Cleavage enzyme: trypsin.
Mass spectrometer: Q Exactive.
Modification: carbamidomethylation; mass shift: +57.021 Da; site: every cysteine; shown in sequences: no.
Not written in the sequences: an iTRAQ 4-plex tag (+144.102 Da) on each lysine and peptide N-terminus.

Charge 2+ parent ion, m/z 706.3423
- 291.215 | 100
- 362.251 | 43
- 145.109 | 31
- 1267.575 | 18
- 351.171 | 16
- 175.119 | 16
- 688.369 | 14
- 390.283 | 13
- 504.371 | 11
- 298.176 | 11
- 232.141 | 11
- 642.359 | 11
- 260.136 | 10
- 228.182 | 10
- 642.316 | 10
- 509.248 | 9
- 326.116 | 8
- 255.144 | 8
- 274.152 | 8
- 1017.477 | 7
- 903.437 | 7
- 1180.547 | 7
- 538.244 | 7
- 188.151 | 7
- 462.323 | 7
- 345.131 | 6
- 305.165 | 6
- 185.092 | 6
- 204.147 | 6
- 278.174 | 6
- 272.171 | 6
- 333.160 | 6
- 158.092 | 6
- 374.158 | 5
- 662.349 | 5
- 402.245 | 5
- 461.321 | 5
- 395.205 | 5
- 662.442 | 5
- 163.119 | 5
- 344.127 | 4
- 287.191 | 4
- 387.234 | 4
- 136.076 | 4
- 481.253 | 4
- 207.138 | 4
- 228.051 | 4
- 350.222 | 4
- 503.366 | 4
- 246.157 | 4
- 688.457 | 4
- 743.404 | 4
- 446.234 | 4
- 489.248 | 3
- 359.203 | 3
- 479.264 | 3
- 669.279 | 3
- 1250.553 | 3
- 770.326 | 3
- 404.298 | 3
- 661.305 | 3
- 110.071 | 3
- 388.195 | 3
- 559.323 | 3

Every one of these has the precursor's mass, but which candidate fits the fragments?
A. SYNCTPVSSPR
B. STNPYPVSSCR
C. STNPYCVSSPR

A; SYNCTPVSSPR. The b and y ions that match come to 14 for A, 3 for B and 6 for C.

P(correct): 0.99
Peak annotations: 136.076 immonium Y, 145.109 intact tag, 158.092 y1-NH3, 175.119 y1, 204.147 a1, 232.141 b1, 255.144 y2-NH3, 272.171 y2, 298.176 internal TPV, 359.203 y3, 395.205 b2, 446.234 y4, 481.253 a3, 509.248 b3, 642.359 y6, 669.279 b4, 743.404 y7, 770.326 b5, 903.437 y8, 1017.477 y9, 1180.547 y10